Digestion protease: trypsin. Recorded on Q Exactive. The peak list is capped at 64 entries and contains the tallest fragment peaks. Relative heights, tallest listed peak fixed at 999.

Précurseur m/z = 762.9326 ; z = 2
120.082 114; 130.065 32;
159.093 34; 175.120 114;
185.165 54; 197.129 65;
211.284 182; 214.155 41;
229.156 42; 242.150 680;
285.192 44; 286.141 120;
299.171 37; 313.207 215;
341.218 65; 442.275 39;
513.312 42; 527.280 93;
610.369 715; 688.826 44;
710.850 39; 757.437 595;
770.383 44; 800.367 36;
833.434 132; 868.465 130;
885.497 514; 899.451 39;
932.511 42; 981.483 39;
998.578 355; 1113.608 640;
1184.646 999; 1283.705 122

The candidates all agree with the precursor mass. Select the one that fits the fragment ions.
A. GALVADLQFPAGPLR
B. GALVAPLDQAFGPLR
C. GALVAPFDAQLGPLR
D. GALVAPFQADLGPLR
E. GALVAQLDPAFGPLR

A - GALVADLQFPAGPLR.

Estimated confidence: very high, 99%
Marked peaks:
175.120  y1
442.275  y4
513.312  y5
610.369  y6
757.437  y7
885.497  y8
998.578  y9
1113.608  y10
1184.646  y11
1283.705  y12
242.150  b3
341.218  b4
527.280  b6
868.465  y8-NH3
214.155  a3
286.141  VAD internal
120.082  imm. F